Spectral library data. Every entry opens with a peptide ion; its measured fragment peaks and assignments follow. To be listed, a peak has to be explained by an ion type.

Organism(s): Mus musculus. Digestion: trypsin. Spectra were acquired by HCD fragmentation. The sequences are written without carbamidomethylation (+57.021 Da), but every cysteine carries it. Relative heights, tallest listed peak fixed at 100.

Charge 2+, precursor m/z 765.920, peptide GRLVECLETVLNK
129.103: 100.00 [y1-H2O+]
147.113: 52.39 [y1+]
130.086: 30.62 [y1-NH3+]
261.156: 29.00 [y2+]
957.479: 24.77 [b8+]
244.130: 22.80 [y2-NH3+]
374.240: 22.49 [y3+]
1059.532: 18.43 [b9+ iso1]
1157.589: 18.04 [b10+]
213.160: 17.71 [int. LV]
1058.531: 17.20 [b9+]
555.329: 14.17 [b5+]
828.439: 10.24 [b7+]
310.188: 8.56 [b3-NH3+]
185.166: 8.34 [int. LV-CO]
133.043: 8.13 [Imm-C(cam)]
197.104: 7.61 [b2-NH3+]
1040.519: 7.37 [b9-H2O+]
715.353: 6.92 [b6+]
800.443: 6.64 [a7+]
Confidence in the match: confident, 99%

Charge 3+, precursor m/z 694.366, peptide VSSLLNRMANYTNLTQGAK
129.102: 100.00 [y1-H2O+]
136.076: 97.54 [Imm-Y]
147.113: 76.28 [y1+]
159.113: 72.82 [a2+]
275.171: 54.88 [y3+]
256.129: 47.74 [b3-H2O+]
504.278: 45.79 [y5+]
130.086: 43.19 [y1-NH3+]
187.108: 41.60 [b2+]
386.203: 34.24 [y4-NH3+]
848.437: 32.98 [y15++ iso1]
731.403: 31.61 [y7+]
169.097: 27.55 [b2-H2O+]
948.495: 24.71 [y17++ iso1]
992.013: 24.69 [y18++ iso1]
832.455: 22.52 [y8+]
403.230: 22.47 [y4+]
847.934: 22.14 [y15++]
104.053: 20.30 [Imm-M]
101.071: 20.28 [Imm-Q]
218.150: 19.81 [y2+]
201.123: 19.27 [y2-NH3+]
791.394: 18.14 [y14++]
617.362: 17.41 [y6+]
385.219: 16.84 [y4-H2O+]
947.990: 14.51 [y17++]
216.098: 13.71 [int. TN]
1086.569: 13.49 [b10+]
991.508: 13.09 [y18++]
230.114: 11.82 [int. TQ]
Confidence in the match: confident, 99%

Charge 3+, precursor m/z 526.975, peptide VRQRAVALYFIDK
120.081: 100.00 [b2-NH3++]
529.317: 96.48 [b9++]
129.102: 84.81 [y1-H2O+]
147.113: 80.08 [y1+]
130.086: 75.83 [y1-NH3+]
602.850: 65.38 [b10++]
136.076: 56.98 [Imm-Y]
447.785: 52.15 [b8++]
262.140: 38.38 [y2+]
143.118: 25.07 [int. AV-CO]
716.907: 21.19 [b12++]
764.453: 14.86 [b7-NH3+]
171.113: 14.51 [int. AV]
391.243: 13.12 [b7++]
877.532: 11.99 [b8-NH3+]
244.129: 10.84 [y2-H2O+]
659.392: 10.52 [b11++]
1040.596: 8.62 [b9-NH3+]
239.150: 8.39 [b2-NH3+]
Confidence in the match: confident, 99%

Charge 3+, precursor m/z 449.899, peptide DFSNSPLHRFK
235.108: 100.00 [a2+]
120.081: 67.38 [Imm-F]
797.478: 29.10 [y6+]
202.082: 25.90 [int. SN]
587.341: 23.85 [y4+]
129.102: 20.78 [y1-H2O+]
399.242: 16.74 [y6++]
110.072: 14.66 [Imm-H]
147.113: 13.23 [y1+]
700.425: 11.07 [y5+]
130.086: 10.88 [y1-NH3+]
442.758: 10.42 [y7++]
543.296: 9.31 [y9++]
884.509: 7.54 [y7+]
174.087: 5.62 [int. SN-CO]
263.102: 5.08 [b2+]
289.114: 4.95 [int. SNS]
245.092: 4.03 [b2-H2O+]
185.092: 3.92 [int. SP]
534.784: 3.47 [y9-NH3++]
Confidence in the match: confident, 99%

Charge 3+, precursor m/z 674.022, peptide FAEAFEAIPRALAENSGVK
120.081: 100.00 [Imm-F]
191.118: 40.55 [a2+]
219.113: 31.59 [b2+]
348.155: 19.14 [b3+]
201.087: 14.26 [int. AE]
147.113: 13.79 [y1+]
801.938: 11.76 [y15++ iso1]
837.456: 11.10 [y16++ iso1]
130.086: 10.82 [y1-NH3+]
901.978: 10.18 [y17++ iso1]
129.102: 9.69 [y1-H2O+]
1141.634: 9.04 [y11+]
801.436: 8.70 [y15++]
836.954: 8.34 [y16++]
571.320: 7.70 [y11++]
663.380: 7.66 [y13++]
277.118: 7.12 [int. FE]
728.403: 6.74 [y14++ iso1]
901.476: 6.08 [y17++]
727.902: 5.82 [y14++]
419.192: 5.67 [b4+]
173.092: 5.10 [int. AE-CO]
937.495: 5.08 [y18++ iso1]
272.124: 4.99 [int. AEA]
303.203: 4.85 [y3+]
390.235: 4.66 [y4+]
102.055: 4.61 [Imm-E]
1124.608: 4.14 [y11-NH3+]
504.278: 3.56 [y5+]
246.181: 3.43 [y2+]
936.995: 3.10 [y18++]
330.145: 2.75 [b3-H2O+]
892.971: 2.73 [y17-NH3++]
627.862: 2.72 [y12++]
249.123: 2.29 [int. FE-CO]
704.358: 2.01 [y7+]
Confidence in the match: confident, 99%